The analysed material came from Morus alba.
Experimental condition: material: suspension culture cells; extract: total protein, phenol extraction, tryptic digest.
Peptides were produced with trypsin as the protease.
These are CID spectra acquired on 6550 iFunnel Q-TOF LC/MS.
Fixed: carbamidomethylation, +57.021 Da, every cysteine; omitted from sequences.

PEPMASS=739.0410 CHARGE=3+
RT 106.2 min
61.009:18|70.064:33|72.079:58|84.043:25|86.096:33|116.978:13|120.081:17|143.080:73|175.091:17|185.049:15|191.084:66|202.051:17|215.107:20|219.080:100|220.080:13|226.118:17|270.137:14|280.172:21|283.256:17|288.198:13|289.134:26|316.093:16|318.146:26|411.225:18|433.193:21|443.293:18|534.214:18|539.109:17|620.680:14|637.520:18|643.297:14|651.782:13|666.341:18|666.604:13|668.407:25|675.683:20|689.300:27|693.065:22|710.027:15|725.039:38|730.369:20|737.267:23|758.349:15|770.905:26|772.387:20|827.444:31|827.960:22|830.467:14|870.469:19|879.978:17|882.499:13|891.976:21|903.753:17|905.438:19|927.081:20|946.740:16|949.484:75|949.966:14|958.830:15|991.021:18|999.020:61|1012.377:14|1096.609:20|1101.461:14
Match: SMVDELEAMLDVVDPQPAKK, 0.90
Modified residues: none; Monoisotopic mass: 2214.0912 Da; Precursor mass error: +4.5 ppm; Matched intensity: 42%; Backbone bonds with an ion: 10 of 19; Source protein: BAG family molecular chaperone regulator 7 (L484_003384, W9S1M7); Order not fixed by the main ion series: E7-L10, D11-V12, V13-D14, P15-Q16, P17-K20
Identified fragments:
  70.064 imm. P
  72.079 imm. V
  86.096 imm. L/I
  191.084 a2
  219.080 b2
  318.146 b3
  411.225 internal-VVDP
  443.293 y4
  668.407 y6
  710.027 y19+++
  770.905 y14++
  827.444 y15++
  882.499 y8
  891.976 y16++
  949.484 y17++
  999.020 y18++
  1096.609 y10